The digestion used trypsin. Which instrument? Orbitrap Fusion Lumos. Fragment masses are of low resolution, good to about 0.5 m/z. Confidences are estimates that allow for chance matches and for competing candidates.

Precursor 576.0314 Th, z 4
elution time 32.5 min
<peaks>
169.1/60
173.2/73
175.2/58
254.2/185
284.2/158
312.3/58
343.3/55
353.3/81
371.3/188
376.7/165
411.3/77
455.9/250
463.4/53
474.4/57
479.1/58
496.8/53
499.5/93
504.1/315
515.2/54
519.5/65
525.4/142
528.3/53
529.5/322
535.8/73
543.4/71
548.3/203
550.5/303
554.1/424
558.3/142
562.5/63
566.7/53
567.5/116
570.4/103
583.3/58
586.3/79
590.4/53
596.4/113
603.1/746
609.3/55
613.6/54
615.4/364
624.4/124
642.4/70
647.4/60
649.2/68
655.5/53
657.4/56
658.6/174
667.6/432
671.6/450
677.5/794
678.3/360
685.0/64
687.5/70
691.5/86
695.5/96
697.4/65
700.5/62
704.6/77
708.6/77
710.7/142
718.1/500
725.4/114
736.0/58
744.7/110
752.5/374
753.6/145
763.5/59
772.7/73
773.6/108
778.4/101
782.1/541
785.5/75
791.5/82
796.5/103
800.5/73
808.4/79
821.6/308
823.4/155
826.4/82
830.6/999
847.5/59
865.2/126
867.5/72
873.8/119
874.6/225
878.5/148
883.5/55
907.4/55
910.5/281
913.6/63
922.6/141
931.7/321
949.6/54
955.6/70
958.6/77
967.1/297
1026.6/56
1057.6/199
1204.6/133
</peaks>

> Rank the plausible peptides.
ATVPADSPGATEFFSAHGFVHR - high, 99%

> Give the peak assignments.
173.2 b2, 175.2 y1, 254.2 b3-H2O, 312.3 y2, 376.7 y6(2+), 411.3 y3, 455.9 y8(2+), 529.5 y9(2+), 554.1 y15(3+), 558.3 y4, 603.1 y10(2+), 615.4 y5, 624.4 b7-H2O, 642.4 b7, 658.6 y11-H2O(2+), 667.6 y11(2+), 677.5 y19(3+), 710.7 y20(3+), 718.1 y12(2+), 752.5 y6, 778.4 b9-H2O, 782.1 y14(2+), 796.5 b9, 823.4 y7, 830.6 y15(2+), 865.2 y16-H2O(2+), 867.5 b10, 873.8 y16(2+), 910.5 y8, 922.6 y17-H2O(2+), 931.7 y17(2+), 967.1 y18(2+), 1057.6 y9, 1204.6 y10